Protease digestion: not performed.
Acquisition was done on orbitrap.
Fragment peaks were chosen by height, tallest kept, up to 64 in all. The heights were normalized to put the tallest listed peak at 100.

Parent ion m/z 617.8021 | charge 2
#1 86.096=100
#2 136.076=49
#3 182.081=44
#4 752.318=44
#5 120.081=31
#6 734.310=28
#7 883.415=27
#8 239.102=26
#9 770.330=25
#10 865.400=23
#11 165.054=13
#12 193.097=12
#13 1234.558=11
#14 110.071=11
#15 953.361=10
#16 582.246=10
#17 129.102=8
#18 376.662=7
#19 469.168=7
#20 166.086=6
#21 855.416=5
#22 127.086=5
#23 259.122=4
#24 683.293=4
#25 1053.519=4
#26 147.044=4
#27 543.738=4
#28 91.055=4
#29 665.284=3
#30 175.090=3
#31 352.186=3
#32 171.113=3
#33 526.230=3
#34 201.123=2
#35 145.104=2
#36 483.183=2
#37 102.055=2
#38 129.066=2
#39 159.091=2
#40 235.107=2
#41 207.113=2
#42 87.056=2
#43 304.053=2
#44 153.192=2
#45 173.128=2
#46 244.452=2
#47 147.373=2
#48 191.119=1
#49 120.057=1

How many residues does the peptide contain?
Residue count: 11.

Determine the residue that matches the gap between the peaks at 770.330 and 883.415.
It works out to 113.085, which fits leucine or isoleucine (L/I) (residue mass 113.084).

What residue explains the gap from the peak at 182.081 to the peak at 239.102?
The gap is 57.021, which matches glycine (G), residue mass 57.021.

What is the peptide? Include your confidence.
HSDELTSLLGY
Posterior probability: 99%
Other candidates: -

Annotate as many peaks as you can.
ion	m/z
y1	182.081
y2	239.102
y3	352.186
b4	469.168
b5	582.246
b6	683.293
b7	770.330
b8	883.415
b10	1053.519
b6-H2O	665.284
b7-H2O	752.318
b7-H2O++	376.662
b8-H2O	865.400
a8	855.416
LG internal	171.113
SL-CO internal	173.128
SL internal	201.123
imm(L/I)	86.096
imm(E)	102.055
imm(H)	110.071
imm(Y)	136.076

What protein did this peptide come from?
DNA repair protein RAD50 (RAD50, Q92878), residues 559 to 569.

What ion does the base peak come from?
m/z 86.096 is due to imm(L/I), that is, the immonium ion of leucine or isoleucine.

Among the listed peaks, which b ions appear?
b4, b5, b6, b7, b8 and b10.